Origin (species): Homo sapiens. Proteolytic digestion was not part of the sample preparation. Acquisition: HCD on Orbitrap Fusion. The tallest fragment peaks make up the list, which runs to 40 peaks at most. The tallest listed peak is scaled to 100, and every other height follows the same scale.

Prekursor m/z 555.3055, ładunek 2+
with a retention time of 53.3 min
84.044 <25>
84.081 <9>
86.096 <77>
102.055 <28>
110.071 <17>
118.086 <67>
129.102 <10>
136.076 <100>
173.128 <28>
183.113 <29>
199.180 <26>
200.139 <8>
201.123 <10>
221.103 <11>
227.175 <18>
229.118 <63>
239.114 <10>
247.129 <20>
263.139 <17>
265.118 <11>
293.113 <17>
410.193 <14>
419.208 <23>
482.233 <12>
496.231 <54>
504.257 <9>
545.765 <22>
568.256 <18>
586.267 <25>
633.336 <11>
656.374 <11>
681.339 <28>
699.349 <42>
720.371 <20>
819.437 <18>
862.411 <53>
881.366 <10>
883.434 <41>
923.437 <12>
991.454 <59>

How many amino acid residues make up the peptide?
Residues: 9.

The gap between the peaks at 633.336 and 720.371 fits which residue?
The gap equals 87.035 and corresponds to serine (S), which has a residue mass of 87.032.

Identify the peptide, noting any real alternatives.
LLYSTIPRM[+15.9949]
Certainty: high
Competing matches: -

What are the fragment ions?
86.10 is imm(L/I), 102.06 is y1-CH4SO, 136.08 is imm(Y), 199.18 is a2, 227.18 is b2, 419.21 is y3, 633.34 is y5, 656.37 is y6-CH4SO, 720.37 is y6, 819.44 is y7-CH4SO, 883.43 is y7
Probable co-eluting peptide: SLM[+15.9949]HTIYEV, 2+, precursor 554.77. Ions: 118.09 is y1, 201.12 is b2, 247.13 is y2, 410.19 is y3, 586.27 is b5, 699.35 is b6, 862.41 is b7, 991.45 is b8